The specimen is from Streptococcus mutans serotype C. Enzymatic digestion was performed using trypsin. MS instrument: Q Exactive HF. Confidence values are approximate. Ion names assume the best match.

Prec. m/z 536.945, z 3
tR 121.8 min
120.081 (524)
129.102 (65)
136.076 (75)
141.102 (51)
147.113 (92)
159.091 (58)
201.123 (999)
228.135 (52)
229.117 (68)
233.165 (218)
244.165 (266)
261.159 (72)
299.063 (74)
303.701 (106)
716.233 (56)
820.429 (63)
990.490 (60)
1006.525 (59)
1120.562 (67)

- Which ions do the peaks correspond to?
  120.08 imm F
129.10 y1-H2O
147.11 y1
159.09 imm W
201.12 a2
228.14 internal LN
229.12 b2
233.17 internal LF-CO
244.17 y2
261.16 internal LF
820.43 y6
1006.53 y7
1120.56 y8

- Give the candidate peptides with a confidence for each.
  1. DLFLNWDKFWPK (99%)

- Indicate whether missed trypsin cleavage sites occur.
  The missed-cleavage count is 1, with no cut after K8.